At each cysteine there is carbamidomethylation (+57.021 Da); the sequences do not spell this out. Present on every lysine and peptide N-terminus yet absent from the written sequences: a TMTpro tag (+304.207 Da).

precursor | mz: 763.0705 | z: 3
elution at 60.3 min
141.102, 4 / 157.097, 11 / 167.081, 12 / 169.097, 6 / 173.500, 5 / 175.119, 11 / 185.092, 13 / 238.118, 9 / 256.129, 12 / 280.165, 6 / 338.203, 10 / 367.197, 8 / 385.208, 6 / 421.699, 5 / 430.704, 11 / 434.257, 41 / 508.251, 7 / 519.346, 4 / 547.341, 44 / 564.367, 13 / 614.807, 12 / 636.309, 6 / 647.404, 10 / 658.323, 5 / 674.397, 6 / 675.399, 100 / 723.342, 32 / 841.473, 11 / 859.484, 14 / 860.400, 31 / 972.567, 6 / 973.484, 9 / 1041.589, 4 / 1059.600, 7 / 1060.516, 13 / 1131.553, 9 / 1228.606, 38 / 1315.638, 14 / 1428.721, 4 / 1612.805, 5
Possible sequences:
1. ELQPSLSPASLHSQGFER (99%)
Modified residues: only the fixed ones; Precursor mass error: -1.4 ppm; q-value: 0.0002; Precursor neutral mass: 2286.190 Da; Residues whose order the peaks leave open: P4-S5, G15-E17
Interpreted peaks:
141.102, 4 internal-PA-CO / 157.097, 11 internal-PS-CO / 167.081, 12 internal-PS-H2O / 169.097, 6 internal-PA / 173.500, 5 unknown / 175.119, 11 y_1 / 185.092, 13 internal-PS / 238.118, 9 internal-SPA-H2O / 256.129, 12 internal-SPA / 280.165, 6 unknown / 338.203, 10 unknown / 367.197, 8 unknown / 385.208, 6 internal-PSLS / 421.699, 5 y_7-H2O^2 / 430.704, 11 y_7^2 / 434.257, 41 b_1 / 508.251, 7 y_4 / 519.346, 4 a_2 / 547.341, 44 b_2 / 564.367, 13 unknown / 614.807, 12 y_11^2 / 636.309, 6 y_5 / 647.404, 10 a_3 / 658.323, 5 y_12^2 / 674.397, 6 unknown / 675.399, 100 b_3 / 723.342, 32 y_6 / 841.473, 11 b_5-H2O / 859.484, 14 b_5 / 860.400, 31 y_7 / 972.567, 6 b_6 / 973.484, 9 y_8 / 1041.589, 4 b_7-H2O / 1059.600, 7 b_7 / 1060.516, 13 y_9 / 1131.553, 9 y_10 / 1228.606, 38 y_11 / 1315.638, 14 y_12 / 1428.721, 4 y_13 / 1612.805, 5 y_15

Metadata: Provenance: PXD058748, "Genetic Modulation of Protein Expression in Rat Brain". The sample was obtained from Rattus norvegicus. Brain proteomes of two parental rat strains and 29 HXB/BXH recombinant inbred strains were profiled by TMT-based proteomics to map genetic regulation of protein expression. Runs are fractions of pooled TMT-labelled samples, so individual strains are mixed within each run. Conditions of this sample: material: whole brain. The digesting enzyme was trypsin. Instrument: Orbitrap Fusion, HCD.